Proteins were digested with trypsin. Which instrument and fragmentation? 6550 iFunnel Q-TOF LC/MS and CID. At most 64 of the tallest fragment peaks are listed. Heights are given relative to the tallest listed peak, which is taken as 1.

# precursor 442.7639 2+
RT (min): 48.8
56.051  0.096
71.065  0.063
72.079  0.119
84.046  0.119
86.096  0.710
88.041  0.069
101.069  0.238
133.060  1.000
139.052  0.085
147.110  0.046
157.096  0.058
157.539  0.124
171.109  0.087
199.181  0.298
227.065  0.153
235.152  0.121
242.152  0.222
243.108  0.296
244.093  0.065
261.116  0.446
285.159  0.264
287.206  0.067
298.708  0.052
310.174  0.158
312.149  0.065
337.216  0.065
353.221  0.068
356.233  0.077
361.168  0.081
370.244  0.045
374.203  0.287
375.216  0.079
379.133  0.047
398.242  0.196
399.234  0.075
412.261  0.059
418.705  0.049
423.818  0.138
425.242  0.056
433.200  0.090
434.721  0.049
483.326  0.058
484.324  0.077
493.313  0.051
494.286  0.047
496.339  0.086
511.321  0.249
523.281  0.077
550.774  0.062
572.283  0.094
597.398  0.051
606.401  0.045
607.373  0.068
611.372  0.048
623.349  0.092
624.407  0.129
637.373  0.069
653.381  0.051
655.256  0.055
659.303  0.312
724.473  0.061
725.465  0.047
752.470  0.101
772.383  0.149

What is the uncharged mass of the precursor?
Multiplying (m/z − 1.00728) by 2 gives a neutral mass of 883.513 Da.

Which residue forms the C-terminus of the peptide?
The residue is asparagine (N).

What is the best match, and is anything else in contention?
1. IGVQIIQN [0.98]

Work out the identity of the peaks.
72.079 [imm(V)] | 86.096 [imm(L/I)] | 101.069 [imm(Q)] | 133.060 [y1] | 157.096 [int(GV)] | 171.109 [b2] | 243.108 [y2-H2O] | 244.093 [y2-NH3] | 261.116 [y2] | 370.244 [a4] | 374.203 [y3] | 398.242 [b4] | 483.326 [a5] | 493.313 [b5-H2O] | 511.321 [b5] | 606.401 [b6-H2O] | 607.373 [b6-NH3] | 624.407 [b6] | 724.473 [a7] | 752.470 [b7]